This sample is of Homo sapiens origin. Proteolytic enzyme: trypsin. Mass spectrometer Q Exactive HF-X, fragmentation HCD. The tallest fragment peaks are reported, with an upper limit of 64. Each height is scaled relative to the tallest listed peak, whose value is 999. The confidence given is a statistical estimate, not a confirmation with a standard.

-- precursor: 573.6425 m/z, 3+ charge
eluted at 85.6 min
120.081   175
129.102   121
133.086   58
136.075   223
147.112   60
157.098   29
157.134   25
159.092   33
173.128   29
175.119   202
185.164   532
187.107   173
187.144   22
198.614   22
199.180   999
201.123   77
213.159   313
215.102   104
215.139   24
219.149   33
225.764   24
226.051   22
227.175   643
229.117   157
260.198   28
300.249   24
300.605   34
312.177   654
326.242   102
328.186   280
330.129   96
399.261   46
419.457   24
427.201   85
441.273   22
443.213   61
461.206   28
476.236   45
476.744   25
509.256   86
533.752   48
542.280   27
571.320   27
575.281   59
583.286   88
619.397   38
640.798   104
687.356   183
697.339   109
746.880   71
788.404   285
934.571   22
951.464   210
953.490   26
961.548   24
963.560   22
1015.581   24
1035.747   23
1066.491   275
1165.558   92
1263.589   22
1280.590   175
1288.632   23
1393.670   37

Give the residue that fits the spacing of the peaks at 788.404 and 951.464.
The interval measures 163.060 and matches tyrosine (Y), residue mass 163.063.

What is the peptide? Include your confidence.
1. LLVLDVDYTLFDHR, probability 99%

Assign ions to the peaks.
120.081: imm F
136.075: imm Y
175.119: y(1)
185.164: internal LV-CO
187.107: internal DV-CO
187.144: internal TL-CO
199.180: a(2)
201.123: internal LD-CO
213.159: internal LV
215.102: internal DV
215.139: internal TL
227.175: b(2)
229.117: internal LD
312.177: y(2)
326.242: b(3)
328.186: internal VLD
330.129: internal DVD
427.201: y(3)
443.213: internal LDVD
476.236: y(7)++
533.752: y(8)++
583.286: y(9)++
640.798: y(10)++
687.356: y(5)
697.339: y(11)++
746.880: y(12)++
788.404: y(6)
951.464: y(7)
1066.491: y(8)
1165.558: y(9)
1280.590: y(10)
1393.670: y(11)

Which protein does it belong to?
Ubiquitin-like domain-containing CTD phosphatase 1 (UBLCP1, Q8WVY7), residues 139 to 152.